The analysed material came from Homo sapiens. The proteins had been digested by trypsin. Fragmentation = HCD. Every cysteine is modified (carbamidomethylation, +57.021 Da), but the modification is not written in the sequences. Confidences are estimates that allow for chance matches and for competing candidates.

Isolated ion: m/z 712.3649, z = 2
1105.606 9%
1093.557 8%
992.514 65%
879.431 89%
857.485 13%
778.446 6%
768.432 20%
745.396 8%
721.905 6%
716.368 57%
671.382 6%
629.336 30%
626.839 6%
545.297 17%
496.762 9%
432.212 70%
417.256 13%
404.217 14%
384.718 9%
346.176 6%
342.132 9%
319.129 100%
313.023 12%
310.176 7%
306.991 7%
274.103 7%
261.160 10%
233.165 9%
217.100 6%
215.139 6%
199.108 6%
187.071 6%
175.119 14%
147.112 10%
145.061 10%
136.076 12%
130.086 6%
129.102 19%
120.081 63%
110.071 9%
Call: [+42.0106]-EFLLYSPDNKR
Estimated probability: 99%
Other possibilities: none found
Formula: C65H98N16O20; Theoretical neutral mass: 1422.7143 Da; Precursor error: +0.6 ppm; Explained intensity: 74%; Bond coverage: 8 of 10; From protein: Prolyl 4-hydroxylase subunit alpha-3 (P4HA3, Q7Z4N8); Protein positions: 252-262; Species: Homo sapiens; Observed mass: 1422.715 Da
Marked peaks:
1105.606 9% y(9)+
1093.557 8% n/a
992.514 65% y(8)+
879.431 89% y(7)+
857.485 13% n/a
778.446 6% n/a
768.432 20% n/a
745.396 8% n/a
721.905 6% n/a
716.368 57% y(6)+
671.382 6% n/a
629.336 30% y(5)+
626.839 6% y(10)++
545.297 17% b(4)+
496.762 9% y(8)++
432.212 70% b(3)+
417.256 13% y(3)+
404.217 14% a(3)+
384.718 9% n/a
346.176 6% n/a
342.132 9% n/a
319.129 100% b(2)+
313.023 12% n/a
310.176 7% n/a
306.991 7% n/a
274.103 7% n/a
261.160 10% internal-FL
233.165 9% internal-FL-CO
217.100 6% n/a
215.139 6% n/a
199.108 6% n/a
187.071 6% n/a
175.119 14% y(1)+
147.112 10% n/a
145.061 10% n/a
136.076 12% immonium Y
130.086 6% n/a
129.102 19% n/a
120.081 63% immonium F
110.071 9% n/a